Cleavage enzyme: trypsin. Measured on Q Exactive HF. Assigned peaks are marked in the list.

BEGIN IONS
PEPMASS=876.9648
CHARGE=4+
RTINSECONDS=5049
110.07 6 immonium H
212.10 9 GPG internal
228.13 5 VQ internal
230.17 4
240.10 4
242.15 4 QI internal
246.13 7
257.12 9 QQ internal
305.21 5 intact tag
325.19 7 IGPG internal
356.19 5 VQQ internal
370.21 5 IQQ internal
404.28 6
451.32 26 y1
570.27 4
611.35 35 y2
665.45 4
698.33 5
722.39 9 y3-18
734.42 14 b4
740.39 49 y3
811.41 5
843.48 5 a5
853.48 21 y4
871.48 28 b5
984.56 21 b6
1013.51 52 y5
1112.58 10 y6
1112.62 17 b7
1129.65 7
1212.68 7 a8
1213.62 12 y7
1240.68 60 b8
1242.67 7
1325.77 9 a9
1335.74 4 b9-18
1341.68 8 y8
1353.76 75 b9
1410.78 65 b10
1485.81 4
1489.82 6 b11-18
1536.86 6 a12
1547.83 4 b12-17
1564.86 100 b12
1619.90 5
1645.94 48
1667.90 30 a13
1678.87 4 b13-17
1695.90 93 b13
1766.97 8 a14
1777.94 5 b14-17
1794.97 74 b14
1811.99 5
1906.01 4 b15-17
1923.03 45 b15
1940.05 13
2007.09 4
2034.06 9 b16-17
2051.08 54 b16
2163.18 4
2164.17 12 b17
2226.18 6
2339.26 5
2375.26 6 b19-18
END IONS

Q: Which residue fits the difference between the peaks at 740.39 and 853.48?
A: Observed 113.09, residue mass 113.08, matched to leucine or isoleucine (L/I).

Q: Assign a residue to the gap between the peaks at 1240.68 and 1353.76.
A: That is a gap of 113.08, so it matches leucine or isoleucine (L/I) (residue mass 113.08).

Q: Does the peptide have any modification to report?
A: Yep: a TMTpro tag on the N-terminus, carbamidomethylation on C21, carbamidomethylation on C24 and a TMTpro tag on K25.

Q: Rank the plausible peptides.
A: (+304.21)-GMQIHIQQIGPGMVQQIQTVC(+57.02)IEC(+57.02)K(+304.21) - confident, 99%

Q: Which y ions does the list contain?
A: y1, y2, y3, y4, y5, y6, y7 and y8.

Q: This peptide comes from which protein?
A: DnaJ (Hsp40) homolog, subfamily A, member 4 (Dnaja4, Q4QR73), residues 316 to 340.

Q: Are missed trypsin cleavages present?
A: Zero missed sites.

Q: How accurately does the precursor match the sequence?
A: The calculated m/z is 876.9665, so the error is -2.0 ppm.